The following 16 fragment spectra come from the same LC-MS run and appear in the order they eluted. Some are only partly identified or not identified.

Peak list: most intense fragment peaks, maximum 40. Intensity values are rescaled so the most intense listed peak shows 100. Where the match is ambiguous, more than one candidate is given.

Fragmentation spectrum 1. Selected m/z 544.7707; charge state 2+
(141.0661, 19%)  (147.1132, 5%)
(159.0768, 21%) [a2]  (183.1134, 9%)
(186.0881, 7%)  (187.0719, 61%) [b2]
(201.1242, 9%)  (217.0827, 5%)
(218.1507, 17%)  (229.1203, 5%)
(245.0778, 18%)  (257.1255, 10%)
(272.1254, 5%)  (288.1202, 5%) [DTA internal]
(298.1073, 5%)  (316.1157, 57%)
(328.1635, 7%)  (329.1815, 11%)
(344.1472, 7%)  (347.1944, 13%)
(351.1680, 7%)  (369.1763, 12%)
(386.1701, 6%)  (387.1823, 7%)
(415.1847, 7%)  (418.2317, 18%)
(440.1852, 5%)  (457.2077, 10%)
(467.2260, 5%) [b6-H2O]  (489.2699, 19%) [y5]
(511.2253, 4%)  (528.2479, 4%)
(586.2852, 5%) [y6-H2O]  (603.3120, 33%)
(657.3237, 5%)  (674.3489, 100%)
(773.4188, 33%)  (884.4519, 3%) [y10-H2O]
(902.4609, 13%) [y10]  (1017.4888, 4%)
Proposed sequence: DAVAAGDTAAAR
Confidence: 20%
Not ruled out: EADVAAVEER [10%]; none of these [70%]
The fragments do not clearly separate these candidates.

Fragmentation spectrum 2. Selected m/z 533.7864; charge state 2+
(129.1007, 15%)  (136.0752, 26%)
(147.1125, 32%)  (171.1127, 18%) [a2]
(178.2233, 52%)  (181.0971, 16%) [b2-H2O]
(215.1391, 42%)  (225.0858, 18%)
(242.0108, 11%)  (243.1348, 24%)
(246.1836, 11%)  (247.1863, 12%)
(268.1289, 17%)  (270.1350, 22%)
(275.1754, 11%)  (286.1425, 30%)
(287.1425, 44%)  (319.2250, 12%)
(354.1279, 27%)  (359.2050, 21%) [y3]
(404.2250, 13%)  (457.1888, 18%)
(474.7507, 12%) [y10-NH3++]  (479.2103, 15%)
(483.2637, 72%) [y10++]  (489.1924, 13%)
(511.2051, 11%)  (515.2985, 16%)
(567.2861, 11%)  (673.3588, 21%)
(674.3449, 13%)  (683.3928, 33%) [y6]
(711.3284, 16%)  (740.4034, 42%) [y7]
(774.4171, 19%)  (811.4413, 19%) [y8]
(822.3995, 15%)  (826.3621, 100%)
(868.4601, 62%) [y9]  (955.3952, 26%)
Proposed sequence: TPGAGPVQPSR
Confidence: 95%
Mass error: +1.4 ppm
Bond coverage: 6 of 10
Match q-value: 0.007

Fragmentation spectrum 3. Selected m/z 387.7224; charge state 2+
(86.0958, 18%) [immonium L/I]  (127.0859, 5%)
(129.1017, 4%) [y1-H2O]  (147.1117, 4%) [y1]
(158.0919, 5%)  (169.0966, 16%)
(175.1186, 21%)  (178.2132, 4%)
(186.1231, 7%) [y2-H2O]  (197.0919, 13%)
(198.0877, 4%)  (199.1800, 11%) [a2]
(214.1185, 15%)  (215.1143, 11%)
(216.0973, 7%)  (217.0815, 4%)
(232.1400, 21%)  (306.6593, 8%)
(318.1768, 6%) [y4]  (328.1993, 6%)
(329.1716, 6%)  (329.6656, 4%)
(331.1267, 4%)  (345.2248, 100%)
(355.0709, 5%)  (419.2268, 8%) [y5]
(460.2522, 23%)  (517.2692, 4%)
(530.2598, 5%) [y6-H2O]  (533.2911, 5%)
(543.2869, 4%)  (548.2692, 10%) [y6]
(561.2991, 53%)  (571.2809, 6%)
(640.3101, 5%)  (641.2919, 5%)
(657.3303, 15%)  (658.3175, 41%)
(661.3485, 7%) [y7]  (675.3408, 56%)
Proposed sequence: LLETGGGK
Confidence: 90%
Mass error: +2.5 ppm
Bond coverage: 5 of 7
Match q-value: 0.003

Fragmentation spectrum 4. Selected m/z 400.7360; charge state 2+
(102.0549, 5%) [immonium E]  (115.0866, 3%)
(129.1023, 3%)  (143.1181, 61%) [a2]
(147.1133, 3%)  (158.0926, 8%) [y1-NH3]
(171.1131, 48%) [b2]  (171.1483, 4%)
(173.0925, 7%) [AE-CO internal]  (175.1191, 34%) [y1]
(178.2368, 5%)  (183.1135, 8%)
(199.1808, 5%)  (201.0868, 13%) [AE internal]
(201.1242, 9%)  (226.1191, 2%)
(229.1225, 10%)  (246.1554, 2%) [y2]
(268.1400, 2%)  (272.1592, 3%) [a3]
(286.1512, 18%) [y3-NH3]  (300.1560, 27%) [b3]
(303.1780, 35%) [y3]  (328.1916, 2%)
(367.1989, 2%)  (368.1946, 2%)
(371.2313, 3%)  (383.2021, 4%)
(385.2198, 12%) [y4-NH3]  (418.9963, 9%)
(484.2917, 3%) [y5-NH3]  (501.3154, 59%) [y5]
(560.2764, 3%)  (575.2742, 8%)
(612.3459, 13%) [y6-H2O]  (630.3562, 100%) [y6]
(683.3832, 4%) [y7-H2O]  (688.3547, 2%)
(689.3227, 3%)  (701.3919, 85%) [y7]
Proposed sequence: VAEVVGAR
Confidence: 90%
Mass error: +2.8 ppm
Bond coverage: 6 of 7
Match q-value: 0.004

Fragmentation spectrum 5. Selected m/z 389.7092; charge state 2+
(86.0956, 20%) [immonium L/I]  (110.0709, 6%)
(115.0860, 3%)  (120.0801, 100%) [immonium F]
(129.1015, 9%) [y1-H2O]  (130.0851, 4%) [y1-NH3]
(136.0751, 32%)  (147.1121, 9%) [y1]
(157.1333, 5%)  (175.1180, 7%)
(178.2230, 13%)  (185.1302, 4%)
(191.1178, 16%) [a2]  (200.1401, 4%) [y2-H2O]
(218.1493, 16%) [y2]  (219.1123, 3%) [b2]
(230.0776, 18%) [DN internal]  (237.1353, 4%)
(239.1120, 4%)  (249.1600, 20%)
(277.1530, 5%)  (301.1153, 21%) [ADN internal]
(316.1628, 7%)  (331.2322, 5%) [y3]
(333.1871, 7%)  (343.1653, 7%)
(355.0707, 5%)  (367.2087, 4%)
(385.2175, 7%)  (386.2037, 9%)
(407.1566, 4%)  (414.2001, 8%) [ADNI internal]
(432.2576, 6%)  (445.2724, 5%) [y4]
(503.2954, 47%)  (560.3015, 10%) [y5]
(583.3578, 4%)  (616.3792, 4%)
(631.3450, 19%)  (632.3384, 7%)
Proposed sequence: FADNIAK
Confidence: 95%
Mass error: +2.2 ppm
Bond coverage: 5 of 6
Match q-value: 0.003

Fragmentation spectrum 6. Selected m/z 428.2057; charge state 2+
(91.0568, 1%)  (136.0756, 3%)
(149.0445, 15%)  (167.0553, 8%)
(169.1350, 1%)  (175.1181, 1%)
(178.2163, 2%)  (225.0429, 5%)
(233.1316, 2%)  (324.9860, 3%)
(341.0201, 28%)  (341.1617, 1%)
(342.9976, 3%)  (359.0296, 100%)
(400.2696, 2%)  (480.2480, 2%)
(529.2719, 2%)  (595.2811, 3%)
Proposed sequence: no confident match

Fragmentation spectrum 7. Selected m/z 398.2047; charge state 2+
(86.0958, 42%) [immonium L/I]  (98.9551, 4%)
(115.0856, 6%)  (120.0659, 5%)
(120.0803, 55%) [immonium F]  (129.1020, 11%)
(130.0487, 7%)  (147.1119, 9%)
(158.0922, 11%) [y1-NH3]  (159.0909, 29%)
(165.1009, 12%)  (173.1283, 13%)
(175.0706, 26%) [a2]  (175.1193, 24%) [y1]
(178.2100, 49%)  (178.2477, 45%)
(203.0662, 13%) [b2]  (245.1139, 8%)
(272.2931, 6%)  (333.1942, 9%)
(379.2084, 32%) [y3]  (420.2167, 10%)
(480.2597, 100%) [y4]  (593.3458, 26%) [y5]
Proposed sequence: DSITGFR
Confidence: 75%
Not ruled out: none of these [25%]

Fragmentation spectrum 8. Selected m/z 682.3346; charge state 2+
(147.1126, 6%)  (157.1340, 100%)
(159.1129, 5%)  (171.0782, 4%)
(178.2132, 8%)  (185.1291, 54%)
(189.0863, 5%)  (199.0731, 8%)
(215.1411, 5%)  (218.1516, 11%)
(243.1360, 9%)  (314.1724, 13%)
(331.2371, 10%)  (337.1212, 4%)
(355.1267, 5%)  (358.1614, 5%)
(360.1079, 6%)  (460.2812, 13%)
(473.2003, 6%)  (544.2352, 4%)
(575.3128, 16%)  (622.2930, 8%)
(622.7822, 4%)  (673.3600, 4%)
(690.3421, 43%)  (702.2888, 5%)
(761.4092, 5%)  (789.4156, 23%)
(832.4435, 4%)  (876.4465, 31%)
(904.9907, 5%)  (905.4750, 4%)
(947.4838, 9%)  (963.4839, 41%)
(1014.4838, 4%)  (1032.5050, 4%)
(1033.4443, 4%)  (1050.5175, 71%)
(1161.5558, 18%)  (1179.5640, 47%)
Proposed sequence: unassigned

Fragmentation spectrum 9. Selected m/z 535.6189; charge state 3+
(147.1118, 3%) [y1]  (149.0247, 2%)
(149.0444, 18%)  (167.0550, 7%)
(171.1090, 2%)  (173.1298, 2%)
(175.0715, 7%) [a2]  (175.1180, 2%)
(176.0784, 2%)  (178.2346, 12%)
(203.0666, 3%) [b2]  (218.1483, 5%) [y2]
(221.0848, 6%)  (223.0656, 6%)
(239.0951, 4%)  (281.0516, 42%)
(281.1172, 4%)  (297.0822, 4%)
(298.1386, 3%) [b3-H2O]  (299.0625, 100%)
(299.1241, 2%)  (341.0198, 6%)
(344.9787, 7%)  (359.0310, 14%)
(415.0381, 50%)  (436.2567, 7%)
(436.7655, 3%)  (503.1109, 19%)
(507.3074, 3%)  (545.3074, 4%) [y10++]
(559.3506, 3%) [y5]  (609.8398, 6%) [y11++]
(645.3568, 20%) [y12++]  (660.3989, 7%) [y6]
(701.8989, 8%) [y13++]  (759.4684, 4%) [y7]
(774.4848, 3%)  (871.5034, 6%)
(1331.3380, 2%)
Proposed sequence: DSLAESDKVTLEVAK
Confidence: 99%
Mass error: +2.7 ppm
Bond coverage: 9 of 14
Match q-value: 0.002

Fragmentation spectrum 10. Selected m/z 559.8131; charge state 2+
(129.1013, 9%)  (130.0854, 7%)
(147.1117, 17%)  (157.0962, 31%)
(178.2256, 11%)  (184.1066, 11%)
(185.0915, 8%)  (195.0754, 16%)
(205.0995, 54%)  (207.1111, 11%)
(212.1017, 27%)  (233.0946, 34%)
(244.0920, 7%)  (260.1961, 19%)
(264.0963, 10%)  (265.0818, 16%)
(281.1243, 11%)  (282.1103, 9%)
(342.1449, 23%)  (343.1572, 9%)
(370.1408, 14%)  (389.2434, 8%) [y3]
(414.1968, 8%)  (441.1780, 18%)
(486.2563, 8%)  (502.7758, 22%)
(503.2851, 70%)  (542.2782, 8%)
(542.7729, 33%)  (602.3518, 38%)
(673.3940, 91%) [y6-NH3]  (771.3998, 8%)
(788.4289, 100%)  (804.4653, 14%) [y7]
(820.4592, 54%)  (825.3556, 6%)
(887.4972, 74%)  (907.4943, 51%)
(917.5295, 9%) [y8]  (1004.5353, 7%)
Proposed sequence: NSLNTSLTLR
Confidence: 45%
Not ruled out: none of these [55%]

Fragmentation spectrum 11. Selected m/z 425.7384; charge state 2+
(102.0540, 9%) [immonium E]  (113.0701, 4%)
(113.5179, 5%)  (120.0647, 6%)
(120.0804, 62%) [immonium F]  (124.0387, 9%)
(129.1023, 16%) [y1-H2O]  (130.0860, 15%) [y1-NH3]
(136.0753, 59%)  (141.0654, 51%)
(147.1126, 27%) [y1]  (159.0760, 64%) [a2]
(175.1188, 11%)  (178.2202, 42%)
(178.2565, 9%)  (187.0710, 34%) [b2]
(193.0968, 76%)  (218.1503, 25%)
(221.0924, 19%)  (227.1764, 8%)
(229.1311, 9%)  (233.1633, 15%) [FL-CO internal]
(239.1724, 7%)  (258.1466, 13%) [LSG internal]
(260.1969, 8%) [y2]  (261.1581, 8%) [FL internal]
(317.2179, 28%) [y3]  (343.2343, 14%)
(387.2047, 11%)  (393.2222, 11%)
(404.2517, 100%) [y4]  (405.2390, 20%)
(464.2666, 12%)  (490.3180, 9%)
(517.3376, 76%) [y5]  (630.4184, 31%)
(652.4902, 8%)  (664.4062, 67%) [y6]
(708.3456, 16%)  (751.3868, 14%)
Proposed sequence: GEFLSGIK
Confidence: 98%
Mass error: +3.1 ppm
Bond coverage: 6 of 7
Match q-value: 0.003

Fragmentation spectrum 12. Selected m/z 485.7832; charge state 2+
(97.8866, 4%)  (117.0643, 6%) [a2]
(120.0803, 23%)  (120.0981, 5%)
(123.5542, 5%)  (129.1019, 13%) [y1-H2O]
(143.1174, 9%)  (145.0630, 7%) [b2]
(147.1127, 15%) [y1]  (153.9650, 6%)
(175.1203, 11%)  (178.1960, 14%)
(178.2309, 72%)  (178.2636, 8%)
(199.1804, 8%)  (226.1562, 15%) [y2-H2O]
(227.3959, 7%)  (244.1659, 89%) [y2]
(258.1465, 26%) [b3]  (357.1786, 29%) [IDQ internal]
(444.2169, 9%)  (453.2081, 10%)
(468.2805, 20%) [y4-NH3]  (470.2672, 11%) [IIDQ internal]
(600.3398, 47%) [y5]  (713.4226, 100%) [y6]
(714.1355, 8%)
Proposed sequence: SGIIDQLPK
Confidence: 90%
Mass error: +2.4 ppm
Bond coverage: 5 of 8
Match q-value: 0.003

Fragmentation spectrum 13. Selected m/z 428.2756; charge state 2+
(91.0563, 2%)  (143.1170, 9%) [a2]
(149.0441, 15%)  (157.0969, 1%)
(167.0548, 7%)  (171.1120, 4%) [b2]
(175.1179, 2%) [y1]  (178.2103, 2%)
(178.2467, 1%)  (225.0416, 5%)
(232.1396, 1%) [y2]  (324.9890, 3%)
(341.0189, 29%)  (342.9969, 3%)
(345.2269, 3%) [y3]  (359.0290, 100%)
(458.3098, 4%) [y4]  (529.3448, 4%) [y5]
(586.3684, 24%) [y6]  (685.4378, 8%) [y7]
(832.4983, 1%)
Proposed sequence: GLVGAIIGR
Confidence: 99%
Mass error: +3.3 ppm
Bond coverage: 7 of 8
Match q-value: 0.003

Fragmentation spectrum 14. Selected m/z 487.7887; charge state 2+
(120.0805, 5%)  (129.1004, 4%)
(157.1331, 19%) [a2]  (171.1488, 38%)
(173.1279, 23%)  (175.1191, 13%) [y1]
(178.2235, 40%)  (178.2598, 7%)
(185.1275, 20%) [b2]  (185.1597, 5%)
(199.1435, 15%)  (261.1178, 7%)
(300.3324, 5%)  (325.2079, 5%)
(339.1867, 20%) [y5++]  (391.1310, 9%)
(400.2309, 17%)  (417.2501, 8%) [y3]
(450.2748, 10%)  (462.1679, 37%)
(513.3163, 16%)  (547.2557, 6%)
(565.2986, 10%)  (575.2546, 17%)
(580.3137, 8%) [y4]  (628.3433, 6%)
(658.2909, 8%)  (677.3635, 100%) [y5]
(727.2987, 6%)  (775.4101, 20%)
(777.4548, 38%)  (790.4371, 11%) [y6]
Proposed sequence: ALIPYLER
Confidence: 85%
Not ruled out: none of these [15%]
Mass error: +3.3 ppm
Bond coverage: 5 of 7
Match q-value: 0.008

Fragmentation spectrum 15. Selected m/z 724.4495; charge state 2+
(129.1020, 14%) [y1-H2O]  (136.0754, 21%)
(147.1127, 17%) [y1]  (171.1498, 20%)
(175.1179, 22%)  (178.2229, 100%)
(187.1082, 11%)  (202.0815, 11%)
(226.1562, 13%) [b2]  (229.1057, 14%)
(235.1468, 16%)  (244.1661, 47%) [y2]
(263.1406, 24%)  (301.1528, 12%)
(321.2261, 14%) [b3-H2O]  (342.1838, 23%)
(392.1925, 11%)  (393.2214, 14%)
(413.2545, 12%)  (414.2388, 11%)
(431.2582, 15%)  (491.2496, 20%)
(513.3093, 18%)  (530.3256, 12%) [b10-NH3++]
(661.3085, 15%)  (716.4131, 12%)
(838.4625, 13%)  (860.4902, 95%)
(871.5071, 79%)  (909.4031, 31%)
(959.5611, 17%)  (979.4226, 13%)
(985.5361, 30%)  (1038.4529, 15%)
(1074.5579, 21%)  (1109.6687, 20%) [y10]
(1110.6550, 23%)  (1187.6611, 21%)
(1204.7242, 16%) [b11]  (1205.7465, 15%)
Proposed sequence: KPLPDVITVLQPK
Confidence: 55%
Not ruled out: none of these [45%]

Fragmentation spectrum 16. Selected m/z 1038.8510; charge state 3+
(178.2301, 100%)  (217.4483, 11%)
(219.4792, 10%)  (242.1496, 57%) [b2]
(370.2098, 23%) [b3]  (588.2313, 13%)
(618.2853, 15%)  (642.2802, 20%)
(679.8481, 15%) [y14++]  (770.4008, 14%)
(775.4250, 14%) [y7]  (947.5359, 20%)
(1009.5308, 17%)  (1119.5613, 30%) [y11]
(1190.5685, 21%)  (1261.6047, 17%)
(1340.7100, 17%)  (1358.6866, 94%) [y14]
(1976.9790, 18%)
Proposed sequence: IQQPDANMLKPYDELPAAGDTASEGELLK
Confidence: 90%
Mass error: +2.7 ppm
Bond coverage: 5 of 28
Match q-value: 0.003

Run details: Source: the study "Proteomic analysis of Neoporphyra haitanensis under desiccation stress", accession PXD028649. Sample organism: Pyropia haitanensis. Recorded for this sample: material: thalli; treatment: hydrated (control). The digestion used trypsin. Instrument: Orbitrap Fusion Lumos, HCD.